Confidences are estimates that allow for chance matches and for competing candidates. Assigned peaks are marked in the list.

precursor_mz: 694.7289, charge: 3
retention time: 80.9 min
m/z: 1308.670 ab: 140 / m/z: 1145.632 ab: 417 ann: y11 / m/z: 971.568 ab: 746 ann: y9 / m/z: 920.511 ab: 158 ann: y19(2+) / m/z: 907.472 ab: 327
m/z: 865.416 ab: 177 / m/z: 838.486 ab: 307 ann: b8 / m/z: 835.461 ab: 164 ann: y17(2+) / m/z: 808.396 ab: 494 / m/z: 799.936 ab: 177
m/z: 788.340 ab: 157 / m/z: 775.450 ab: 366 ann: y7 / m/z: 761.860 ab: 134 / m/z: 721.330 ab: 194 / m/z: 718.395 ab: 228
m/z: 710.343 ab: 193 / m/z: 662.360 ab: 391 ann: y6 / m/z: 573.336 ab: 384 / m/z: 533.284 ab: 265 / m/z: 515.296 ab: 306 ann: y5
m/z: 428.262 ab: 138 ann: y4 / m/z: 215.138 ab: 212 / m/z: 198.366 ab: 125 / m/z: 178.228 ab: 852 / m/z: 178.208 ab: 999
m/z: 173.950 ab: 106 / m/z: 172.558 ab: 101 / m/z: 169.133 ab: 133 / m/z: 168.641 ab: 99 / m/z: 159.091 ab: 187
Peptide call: K[+114.0429]GLPLGSAVSSPVLFSPVGR
Confidence in the match: strong
Modifications: a diglycine remnant of ubiquitin on K1
Formula: C94H156N26O27
Precursor error: +0.7 ppm
Intensity explained: 34%
Bonds covered: 9 of 19
Source protein: Nuclear pore complex protein Nup133 (NUP133, Q8WUM0)
Residues: 35-54
Observed mass: 2081.165 Da
Order not shown by the fragments: G2-L3, P4-A8, P12-V13, P17-R20

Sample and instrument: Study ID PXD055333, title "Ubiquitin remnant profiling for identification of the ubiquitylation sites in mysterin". The sample under study is from Homo sapiens. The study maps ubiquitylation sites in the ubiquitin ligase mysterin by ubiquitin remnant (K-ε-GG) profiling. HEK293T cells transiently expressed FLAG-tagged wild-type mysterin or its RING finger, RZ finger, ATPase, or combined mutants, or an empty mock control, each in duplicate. Experimental condition: strain: HEK293T; material: cells; genotype: mysterin wild type overexpression; extract: K-ε-GG ubiquitin remnant peptide enrichment. Protease for the digest: trypsin. Spectra from Orbitrap Fusion Lumos, fragmentation method HCD.